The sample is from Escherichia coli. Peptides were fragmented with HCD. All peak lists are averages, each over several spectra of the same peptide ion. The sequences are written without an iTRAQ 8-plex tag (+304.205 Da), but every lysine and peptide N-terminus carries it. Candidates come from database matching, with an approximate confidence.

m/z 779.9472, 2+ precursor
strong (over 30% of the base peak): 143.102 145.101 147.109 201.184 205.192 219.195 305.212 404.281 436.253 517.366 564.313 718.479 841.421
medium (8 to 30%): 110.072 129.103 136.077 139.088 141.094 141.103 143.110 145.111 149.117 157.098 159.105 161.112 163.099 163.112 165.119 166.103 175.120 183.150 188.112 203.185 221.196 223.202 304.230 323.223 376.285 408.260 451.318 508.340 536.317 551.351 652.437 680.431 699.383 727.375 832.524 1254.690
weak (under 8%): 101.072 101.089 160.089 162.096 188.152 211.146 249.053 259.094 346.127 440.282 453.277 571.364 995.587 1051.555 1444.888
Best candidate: MQYNPLGK
P(correct): 99%
PTMs: only the fixed ones; Elemental formula: C56[13C]14H115N17[15N]2O18S; Calculated monoisotopic mass: 1557.8799 Da; Source protein: 1-deoxyxylulose-5-phosphate synthase YajO (yajO, P77735); Protein's organism: Escherichia coli; Residues whose order the peaks leave open: P5-L6
Fragment annotation: [(451.318, "y1"), (508.340, "y2"), (718.479, "y4"), (832.524, "y5"), (995.587, "y6"), (436.253, "b1"), (564.313, "b2"), (727.375, "b3"), (841.421, "b4"), (1051.555, "b6"), (408.260, "a1"), (536.317, "a2"), (699.383, "a3"), (101.072, "Q immonium"), (136.077, "Y immonium"), (305.212, "intact tag")]